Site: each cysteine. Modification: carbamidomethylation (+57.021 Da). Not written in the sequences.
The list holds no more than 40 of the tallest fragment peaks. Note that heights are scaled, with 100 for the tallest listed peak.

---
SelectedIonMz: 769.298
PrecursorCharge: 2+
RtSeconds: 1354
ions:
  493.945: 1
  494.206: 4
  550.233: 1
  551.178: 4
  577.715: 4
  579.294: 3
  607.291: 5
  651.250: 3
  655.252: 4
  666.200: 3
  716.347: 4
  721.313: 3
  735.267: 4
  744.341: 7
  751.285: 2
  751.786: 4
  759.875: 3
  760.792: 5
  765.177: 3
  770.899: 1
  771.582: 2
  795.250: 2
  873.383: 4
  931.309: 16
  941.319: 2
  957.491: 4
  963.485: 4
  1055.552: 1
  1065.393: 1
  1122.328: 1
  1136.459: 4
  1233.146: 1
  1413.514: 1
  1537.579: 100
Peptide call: YAMQLHEDCY(+79.97)K (probable)
Mods: phosphorylation on Y10
Cleavages seen: 4 of 10
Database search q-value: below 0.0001
From protein: Nonsense-mediated mRNA decay factor SMG8 (SMG8, Q8ND04)
Neutral mass: 1536.581 Da
Order not shown by the fragments: Y1-Q4, D8-K11
Fragment assignments: 494.21: b4; 577.72: y8-H2O²⁺; 579.29: a5; 607.29: b5; 744.34: b6; 760.79: precursor-NH3²⁺; 873.38: b7; 931.31: y6; 1537.58: precursor

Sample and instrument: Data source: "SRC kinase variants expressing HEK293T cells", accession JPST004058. This sample is of Homo sapiens origin. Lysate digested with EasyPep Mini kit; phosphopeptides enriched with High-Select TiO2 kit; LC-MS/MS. Conditions of this sample: strain: HEK293T; material: cell lysate; extract: TiO2 phosphopeptide enrichment. Protein digestion was performed with trypsin.